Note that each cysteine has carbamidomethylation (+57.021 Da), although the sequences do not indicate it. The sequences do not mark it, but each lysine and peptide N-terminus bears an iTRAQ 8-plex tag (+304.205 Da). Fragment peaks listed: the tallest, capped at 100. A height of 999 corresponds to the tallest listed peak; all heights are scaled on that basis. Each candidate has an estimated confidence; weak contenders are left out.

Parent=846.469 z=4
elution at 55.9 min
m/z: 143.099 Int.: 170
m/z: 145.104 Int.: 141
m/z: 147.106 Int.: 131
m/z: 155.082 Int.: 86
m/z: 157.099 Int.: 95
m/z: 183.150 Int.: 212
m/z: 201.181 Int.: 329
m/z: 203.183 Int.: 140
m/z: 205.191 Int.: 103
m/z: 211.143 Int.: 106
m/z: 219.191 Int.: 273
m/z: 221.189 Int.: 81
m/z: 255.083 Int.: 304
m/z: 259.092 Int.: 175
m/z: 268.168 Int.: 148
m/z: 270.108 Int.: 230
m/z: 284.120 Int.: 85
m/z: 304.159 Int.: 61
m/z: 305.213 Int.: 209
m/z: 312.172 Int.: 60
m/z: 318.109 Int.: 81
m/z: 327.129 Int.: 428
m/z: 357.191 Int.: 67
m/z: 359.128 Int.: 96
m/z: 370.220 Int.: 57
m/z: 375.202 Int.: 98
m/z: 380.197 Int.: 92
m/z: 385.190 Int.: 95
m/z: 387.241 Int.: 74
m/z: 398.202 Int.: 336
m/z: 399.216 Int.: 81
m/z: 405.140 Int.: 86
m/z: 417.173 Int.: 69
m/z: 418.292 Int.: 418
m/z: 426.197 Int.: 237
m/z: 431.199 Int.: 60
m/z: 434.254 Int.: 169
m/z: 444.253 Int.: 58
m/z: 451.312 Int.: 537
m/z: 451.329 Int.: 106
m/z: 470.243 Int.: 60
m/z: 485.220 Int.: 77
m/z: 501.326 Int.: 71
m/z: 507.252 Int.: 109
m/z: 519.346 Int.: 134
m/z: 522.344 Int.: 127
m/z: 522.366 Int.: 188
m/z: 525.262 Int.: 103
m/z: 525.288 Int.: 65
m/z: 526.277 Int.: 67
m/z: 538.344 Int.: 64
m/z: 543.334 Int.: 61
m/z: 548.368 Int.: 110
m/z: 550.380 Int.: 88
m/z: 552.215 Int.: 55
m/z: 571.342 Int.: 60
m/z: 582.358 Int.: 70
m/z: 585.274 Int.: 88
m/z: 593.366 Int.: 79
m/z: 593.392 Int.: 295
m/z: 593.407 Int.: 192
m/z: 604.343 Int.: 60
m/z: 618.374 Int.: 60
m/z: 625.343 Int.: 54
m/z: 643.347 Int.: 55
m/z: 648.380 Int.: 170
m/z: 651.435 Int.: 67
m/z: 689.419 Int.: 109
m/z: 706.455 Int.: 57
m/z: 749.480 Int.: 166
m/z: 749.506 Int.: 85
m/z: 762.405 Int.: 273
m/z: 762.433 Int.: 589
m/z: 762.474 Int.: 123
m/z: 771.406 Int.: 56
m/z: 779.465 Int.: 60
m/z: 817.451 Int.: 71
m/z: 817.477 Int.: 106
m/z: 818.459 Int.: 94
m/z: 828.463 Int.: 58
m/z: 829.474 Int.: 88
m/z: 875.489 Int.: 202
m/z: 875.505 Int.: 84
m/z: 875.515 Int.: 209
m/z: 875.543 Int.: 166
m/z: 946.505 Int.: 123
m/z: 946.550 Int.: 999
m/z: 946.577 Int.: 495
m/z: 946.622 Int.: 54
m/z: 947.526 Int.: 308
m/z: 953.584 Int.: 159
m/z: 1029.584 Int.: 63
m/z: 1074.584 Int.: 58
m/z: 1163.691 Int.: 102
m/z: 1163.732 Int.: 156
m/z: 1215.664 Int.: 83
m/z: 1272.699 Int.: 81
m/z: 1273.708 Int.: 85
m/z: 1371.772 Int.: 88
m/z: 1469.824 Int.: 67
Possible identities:
* ITENIAPGDGVVVFSMADVPLGFGVAAK - fairly high
Modified residues: only the fixed ones
Theoretical neutral mass: 3381.8468 Da
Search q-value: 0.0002
Protein: 60S ribosome subunit biogenesis protein NIP7 homolog (Ahy_A04g017394, A0A444WN65)
Organism: Arachis hypogaea
Observed mass: 3381.847 Da
Order not shown by the fragments: P7-D9, G10-A17, D18-V19, P20-L21, G22-F23, G24-V25
Annotation:
  451.312 y1 +K
  593.392 y3 +AA
  749.480 y5 +GV
  953.584 y7 +GF
  1163.691 y9 +PL
  582.358 y9++
  689.419 y11++ +DV
  418.292 b1 +I
  519.346 b2 +T
  648.380 b3 +E
  762.433 b4 +N
  875.515 b5 +I
  946.550 b6 +A
  1215.664 b9 +PGD
  501.326 b2-H2O
  268.168 int PLG
  270.108 int PGD
  327.129 int PGDG
  375.202 int LGFG
  426.197 int PGDGV
  305.213 whole tag

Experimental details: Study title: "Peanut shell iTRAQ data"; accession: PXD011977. Sample source (organism): Arachis hypogaea. Experimental condition: run type: fraction series; material: shell; extract: high-pH reversed-phase peptide fraction; itraq channels: mixed treatment conditions. Protease used: trypsin. Instrument of acquisition: TripleTOF 5600.